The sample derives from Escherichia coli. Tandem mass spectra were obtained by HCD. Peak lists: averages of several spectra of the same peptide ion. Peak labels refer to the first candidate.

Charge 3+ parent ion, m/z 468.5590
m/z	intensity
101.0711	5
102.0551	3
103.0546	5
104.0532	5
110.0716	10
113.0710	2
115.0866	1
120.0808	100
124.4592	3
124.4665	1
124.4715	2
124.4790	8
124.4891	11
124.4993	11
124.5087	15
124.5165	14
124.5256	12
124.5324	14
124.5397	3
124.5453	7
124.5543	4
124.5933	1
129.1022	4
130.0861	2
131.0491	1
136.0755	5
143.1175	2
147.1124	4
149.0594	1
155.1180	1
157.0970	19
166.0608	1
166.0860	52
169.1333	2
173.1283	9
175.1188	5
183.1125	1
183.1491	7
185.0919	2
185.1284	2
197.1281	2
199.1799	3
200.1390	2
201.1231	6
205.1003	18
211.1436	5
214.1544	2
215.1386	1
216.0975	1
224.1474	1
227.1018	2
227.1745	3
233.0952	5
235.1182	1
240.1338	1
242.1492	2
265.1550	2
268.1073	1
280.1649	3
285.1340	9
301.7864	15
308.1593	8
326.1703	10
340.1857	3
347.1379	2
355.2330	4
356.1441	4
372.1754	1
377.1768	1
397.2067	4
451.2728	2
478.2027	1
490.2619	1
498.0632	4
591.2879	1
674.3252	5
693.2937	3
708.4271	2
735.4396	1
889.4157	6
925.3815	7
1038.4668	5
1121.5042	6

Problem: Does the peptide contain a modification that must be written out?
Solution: No, none to report.

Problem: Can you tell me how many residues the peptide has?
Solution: 13 residues long.

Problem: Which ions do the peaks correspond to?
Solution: y1 +F = 166.0860, y2 +V = 265.1550, b2 +TM = 233.0952, b3 +N = 347.1379, b9 = 925.3815, b10 +I = 1038.4668, b11-H2O = 1121.5042, a2 = 205.1003, int TV-CO = 173.1283, int TV-H2O = 183.1125, int AI = 185.1284, int IT-H2O = 197.1281, int TV = 201.1231, int IT = 215.1386, int NT = 216.0975, int PH = 235.1182, int PHGDA = 478.2027, int PHGDAI = 591.2879, M immonium = 104.0532, H immonium = 110.0716, F immonium = 120.0808

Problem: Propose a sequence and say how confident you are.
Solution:
1. TMNTPHGDAITVF - 99%